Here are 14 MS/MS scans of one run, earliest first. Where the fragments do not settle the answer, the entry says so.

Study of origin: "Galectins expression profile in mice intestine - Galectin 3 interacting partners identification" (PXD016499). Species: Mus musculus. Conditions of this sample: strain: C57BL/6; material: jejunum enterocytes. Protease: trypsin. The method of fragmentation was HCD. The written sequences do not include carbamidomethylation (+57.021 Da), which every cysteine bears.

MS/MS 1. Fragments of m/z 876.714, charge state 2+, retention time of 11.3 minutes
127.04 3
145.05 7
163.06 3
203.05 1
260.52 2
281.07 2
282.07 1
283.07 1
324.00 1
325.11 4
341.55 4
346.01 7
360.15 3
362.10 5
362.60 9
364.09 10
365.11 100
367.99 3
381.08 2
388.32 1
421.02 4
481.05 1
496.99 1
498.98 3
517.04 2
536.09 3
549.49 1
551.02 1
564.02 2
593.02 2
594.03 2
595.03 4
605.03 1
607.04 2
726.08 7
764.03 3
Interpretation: none found

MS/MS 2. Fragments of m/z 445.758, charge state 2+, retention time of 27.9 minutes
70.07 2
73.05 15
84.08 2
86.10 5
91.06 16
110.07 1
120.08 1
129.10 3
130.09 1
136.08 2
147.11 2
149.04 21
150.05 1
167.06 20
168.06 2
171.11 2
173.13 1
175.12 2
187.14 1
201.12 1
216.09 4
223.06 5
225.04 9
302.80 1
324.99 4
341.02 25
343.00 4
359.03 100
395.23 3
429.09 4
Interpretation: TPEFLRK
Reliability: possible
Ions assigned: imm. L/I = 86.10; y1-18 = 129.10; y6^2 = 395.23; y1 = 147.11; imm. P = 70.07; imm. K-17 = 84.08; a2 = 171.11; imm. F = 120.08; y1-17 = 130.09

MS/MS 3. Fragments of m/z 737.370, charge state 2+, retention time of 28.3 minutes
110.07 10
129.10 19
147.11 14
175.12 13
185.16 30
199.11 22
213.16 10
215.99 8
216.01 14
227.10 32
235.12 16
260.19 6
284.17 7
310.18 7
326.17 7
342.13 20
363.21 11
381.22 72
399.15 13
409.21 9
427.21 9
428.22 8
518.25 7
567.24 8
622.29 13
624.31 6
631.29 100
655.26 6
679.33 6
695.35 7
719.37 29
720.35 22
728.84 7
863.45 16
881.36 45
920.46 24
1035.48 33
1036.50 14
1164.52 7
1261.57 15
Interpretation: not identified

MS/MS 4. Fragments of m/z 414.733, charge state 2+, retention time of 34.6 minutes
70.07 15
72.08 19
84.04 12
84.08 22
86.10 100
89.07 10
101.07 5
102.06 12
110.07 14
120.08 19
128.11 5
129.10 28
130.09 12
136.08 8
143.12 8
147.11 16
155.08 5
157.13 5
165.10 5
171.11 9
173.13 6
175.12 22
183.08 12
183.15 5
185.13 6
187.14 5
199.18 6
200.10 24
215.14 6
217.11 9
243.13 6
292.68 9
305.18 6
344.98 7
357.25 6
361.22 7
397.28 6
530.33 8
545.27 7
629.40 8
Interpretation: no peptide assigned

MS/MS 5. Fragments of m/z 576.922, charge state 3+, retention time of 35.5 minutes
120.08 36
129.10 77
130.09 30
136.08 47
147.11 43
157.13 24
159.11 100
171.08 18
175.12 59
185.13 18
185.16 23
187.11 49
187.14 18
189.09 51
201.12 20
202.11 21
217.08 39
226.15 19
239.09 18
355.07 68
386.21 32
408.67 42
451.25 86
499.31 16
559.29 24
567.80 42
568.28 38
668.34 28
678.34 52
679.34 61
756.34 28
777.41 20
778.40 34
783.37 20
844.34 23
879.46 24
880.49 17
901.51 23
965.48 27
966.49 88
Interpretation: no confident match

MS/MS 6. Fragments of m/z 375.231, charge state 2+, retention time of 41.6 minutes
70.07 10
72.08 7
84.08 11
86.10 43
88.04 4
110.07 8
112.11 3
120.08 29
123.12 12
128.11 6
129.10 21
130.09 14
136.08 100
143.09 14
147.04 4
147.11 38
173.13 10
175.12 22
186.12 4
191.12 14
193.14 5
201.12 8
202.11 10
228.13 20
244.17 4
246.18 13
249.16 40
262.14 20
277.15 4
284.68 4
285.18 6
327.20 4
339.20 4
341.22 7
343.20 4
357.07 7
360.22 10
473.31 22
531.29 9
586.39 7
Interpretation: no confident match

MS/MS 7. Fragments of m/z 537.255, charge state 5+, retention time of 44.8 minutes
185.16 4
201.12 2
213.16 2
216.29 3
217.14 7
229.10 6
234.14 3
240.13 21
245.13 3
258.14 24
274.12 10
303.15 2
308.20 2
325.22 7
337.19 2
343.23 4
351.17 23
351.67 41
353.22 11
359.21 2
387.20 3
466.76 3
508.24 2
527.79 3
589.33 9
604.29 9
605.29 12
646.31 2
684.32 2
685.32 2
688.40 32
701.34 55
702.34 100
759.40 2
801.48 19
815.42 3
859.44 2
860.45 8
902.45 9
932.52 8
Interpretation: no peptide assigned
Several fragments fit a peptide of similar m/z: AAMIVNQLSK (2+, m/z 537.80): y2 = 234.14; b3 = 274.12; b4 = 387.20; y5 = 589.33; y6 = 688.40; y7 = 801.48; y8 = 932.52

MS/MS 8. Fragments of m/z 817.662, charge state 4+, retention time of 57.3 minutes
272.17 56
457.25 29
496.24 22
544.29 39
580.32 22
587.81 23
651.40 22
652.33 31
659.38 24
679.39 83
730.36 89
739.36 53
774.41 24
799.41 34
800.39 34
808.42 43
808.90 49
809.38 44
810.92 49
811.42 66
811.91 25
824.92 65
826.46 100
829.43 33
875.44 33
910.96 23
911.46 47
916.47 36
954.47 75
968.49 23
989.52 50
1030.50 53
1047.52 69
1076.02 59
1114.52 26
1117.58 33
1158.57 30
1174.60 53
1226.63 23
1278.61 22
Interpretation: unidentified

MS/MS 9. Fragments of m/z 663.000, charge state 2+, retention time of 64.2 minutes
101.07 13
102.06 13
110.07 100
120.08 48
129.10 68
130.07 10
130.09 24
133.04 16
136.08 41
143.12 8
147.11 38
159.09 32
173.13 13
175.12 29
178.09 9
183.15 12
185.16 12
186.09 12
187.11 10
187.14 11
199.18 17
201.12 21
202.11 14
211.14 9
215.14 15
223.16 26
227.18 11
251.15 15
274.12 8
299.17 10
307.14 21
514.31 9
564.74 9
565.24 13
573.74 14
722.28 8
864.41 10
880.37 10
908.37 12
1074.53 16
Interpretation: none found

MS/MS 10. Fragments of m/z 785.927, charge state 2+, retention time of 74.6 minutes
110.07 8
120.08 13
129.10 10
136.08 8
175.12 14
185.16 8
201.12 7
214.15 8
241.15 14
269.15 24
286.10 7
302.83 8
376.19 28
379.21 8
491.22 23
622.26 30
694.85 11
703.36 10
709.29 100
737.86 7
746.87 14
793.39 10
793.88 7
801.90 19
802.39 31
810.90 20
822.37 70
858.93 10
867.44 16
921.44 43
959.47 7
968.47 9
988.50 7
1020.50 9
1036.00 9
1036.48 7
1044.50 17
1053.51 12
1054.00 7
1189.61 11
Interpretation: none found
Several fragments fit a peptide of similar m/z: QIHEEEIRELQSQISDTSVVLSMDNSR (4+, m/z 786.64): y1 = 175.12; y3 = 376.19; b3 = 379.21; y4 = 491.22; y5 = 622.26; y6 = 709.29; y7 = 822.37; y8 = 921.44

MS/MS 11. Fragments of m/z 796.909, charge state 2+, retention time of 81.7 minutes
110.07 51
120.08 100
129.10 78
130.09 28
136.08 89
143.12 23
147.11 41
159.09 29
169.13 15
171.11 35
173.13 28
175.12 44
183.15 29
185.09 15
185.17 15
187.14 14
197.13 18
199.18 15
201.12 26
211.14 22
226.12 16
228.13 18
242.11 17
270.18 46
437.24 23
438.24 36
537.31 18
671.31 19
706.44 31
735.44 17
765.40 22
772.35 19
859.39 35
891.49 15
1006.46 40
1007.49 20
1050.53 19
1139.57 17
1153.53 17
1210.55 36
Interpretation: none found

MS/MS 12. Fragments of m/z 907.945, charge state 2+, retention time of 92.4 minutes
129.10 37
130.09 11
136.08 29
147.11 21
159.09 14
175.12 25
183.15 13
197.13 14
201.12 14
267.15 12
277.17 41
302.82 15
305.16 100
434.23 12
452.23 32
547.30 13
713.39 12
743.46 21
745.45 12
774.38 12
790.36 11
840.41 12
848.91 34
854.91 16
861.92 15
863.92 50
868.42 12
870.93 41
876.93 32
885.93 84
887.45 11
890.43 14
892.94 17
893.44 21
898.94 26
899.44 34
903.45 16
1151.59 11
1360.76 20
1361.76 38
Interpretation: no confident match

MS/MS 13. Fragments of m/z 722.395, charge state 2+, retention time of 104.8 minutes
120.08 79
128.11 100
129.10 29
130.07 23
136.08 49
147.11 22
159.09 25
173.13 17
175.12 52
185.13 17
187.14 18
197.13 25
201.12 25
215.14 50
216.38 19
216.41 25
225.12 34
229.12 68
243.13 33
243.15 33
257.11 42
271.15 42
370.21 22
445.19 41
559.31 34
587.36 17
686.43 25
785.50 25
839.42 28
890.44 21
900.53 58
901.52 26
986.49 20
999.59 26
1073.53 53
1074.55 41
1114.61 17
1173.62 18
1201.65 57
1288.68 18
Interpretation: not identified

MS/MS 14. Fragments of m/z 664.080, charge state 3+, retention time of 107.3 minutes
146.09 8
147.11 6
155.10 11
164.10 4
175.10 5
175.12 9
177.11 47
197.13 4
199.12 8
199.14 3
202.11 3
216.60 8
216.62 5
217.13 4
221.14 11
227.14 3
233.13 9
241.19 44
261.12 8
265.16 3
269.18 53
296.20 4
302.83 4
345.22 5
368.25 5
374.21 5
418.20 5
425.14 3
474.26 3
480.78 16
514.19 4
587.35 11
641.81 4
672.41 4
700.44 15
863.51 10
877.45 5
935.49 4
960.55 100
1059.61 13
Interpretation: none found